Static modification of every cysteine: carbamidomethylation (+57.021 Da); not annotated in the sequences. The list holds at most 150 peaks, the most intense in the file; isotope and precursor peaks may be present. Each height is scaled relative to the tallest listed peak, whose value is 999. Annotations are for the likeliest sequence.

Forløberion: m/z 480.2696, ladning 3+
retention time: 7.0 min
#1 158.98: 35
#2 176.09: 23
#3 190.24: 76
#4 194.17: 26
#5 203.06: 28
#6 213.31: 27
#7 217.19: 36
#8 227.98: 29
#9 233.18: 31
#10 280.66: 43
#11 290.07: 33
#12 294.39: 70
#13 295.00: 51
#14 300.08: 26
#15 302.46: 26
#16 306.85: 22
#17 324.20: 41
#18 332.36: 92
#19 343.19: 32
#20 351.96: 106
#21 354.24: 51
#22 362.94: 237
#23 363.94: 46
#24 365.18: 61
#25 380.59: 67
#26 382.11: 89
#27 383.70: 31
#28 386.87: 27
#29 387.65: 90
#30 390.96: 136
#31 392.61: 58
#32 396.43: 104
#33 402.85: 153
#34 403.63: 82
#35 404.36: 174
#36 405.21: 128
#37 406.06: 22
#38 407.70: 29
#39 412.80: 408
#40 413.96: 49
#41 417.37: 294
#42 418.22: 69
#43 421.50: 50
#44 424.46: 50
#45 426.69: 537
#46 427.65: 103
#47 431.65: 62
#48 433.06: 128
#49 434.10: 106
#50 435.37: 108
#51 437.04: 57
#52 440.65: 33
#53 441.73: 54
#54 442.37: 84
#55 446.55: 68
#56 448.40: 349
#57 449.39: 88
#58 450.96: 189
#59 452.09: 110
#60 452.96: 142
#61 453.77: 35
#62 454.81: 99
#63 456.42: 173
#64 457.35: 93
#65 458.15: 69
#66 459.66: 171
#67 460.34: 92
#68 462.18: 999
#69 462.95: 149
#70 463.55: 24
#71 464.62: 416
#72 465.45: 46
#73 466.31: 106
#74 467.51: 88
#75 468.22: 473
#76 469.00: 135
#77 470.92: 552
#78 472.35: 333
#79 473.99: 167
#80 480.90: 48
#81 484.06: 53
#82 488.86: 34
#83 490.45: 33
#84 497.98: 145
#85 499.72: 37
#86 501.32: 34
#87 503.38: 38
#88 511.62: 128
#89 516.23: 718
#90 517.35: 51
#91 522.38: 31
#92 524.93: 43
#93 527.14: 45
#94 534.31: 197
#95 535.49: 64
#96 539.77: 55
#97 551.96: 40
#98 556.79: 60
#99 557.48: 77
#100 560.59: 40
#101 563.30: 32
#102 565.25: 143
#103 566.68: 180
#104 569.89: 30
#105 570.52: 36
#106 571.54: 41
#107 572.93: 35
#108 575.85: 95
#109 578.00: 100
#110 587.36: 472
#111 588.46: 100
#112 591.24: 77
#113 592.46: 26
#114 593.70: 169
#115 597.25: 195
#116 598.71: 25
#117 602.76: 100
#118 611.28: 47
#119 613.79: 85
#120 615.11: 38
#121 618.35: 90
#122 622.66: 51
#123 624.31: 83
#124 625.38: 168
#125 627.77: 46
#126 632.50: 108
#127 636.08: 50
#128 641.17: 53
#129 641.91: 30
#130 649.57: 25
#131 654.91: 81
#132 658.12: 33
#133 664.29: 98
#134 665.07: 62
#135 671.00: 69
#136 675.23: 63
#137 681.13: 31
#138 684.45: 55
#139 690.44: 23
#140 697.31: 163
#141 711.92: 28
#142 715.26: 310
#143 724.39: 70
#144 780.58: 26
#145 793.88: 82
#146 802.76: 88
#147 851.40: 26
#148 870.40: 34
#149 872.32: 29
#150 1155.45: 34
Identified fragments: b9++ = 462.18, y4 = 516.23, b8++ = 426.69, y5 = 587.36, b7 = 715.26, y3 = 417.37, y6++ = 362.94, b10++ = 511.62, y5 isotope = 588.46, y6 = 724.39, y3 isotope = 418.22, y4 isotope = 517.35, b2 = 158.98
Top candidate: ASLRQ(+0.98)GTHAVKNR (0.95)
Modifications: deamidation on Q5
Elemental formula: C59H103N23O19
Calculated monoisotopic mass: 1437.7801 Da
Error: +4.8 ppm
Share of listed intensity explained: 25%
Bonds covered: 5 of 12
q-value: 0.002
Source protein: Large ribosomal subunit protein uL4 (rplD, A0A2T5IP90)
Species: Trichococcus patagoniensis

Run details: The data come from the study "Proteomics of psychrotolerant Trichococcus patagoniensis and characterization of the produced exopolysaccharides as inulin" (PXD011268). The sample was prepared from Trichococcus patagoniensis. Recorded for this sample: strain: DSM 18806T; material: cells; treatment: growth at 0 °C; extract: French press lysate, in-gel tryptic digest; fraction: gel slice d. Peptides were generated by digestion with trypsin. Which instrument and fragmentation? LTQ Orbitrap and CID. Fragment m/z values are accurate only to about 0.5.